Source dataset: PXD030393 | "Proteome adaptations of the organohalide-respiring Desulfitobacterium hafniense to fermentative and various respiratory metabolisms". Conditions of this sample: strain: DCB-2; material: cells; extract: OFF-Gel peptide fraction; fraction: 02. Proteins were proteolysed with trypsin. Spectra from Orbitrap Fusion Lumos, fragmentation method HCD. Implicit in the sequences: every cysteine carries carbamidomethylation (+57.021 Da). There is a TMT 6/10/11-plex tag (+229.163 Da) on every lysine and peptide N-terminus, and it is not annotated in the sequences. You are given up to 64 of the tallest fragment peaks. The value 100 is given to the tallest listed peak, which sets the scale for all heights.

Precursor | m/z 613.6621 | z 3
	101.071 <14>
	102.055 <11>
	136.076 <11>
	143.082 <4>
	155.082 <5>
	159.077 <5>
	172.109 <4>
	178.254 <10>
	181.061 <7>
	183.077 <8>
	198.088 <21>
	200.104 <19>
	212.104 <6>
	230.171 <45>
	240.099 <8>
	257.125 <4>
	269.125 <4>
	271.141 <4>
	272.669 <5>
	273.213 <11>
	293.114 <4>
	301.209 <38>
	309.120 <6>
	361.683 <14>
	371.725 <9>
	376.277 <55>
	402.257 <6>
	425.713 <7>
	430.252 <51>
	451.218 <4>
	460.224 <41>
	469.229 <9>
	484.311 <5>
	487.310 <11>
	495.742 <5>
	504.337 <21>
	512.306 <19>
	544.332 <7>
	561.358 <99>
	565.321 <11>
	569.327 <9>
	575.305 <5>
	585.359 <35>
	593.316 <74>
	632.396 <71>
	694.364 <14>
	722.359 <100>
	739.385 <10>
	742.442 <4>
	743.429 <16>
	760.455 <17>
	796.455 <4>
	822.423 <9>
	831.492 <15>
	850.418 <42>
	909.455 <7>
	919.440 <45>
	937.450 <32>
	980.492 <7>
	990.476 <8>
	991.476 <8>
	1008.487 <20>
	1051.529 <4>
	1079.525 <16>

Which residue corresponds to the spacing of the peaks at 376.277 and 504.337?
Gap: 128.060 | Match: glutamine (Q) | Residue mass: 128.059

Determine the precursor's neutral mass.
Taking the proton mass 1.00728 off the m/z and then multiplying by 3 gives 1837.964 Da.

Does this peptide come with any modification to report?
Nope.

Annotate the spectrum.
376.277,y1+ +K
504.337,y2+ +Q
561.358,y3+ +G
632.396,y4+ +A
760.455,y5+ +Q
831.492,y6+ +A
301.209,b1+ +A
430.252,b2+ +E
593.316,b3+ +Y
722.359,b4+ +E
850.418,b5+ +Q
937.450,b6+ +S
1008.487,b7+ +A
1079.525,b8+ +A
487.310,y2-NH3+
544.332,y3-NH3+
272.669,y3-NH3++
743.429,y5-NH3+
575.305,b3-H2O+
919.440,b6-H2O+
990.476,b7-H2O+
273.213,a1+
402.257,a2+
565.321,a3+
694.364,a4+
822.423,a5+
909.455,a6+
980.492,a7+
1051.529,a8+
143.082,int. AA
159.077,int. SA
172.109,int. AQ-CO
200.104,int. AQ
257.125,int. QAG
271.141,int. AAQ
293.114,int. EY
101.071,immonium Q
102.055,immonium E
136.076,immonium Y
230.171,whole tag
991.476,b7-H2O+ isotope

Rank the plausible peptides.
AEYEQSAAQAGQK
How sure: 99%
Other contenders: none

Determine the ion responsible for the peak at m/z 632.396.
m/z 632.396 = y4+; the last 4 residues (AGQK), charge 1+.

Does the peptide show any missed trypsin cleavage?
No, none.

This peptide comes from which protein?
Phosphodiester glycosidase domain-containing protein (Dhaf_4308, B8FUP3), residues 8 to 20.

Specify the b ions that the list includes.
b1, b2, b3, b4, b5, b6, b7 and b8.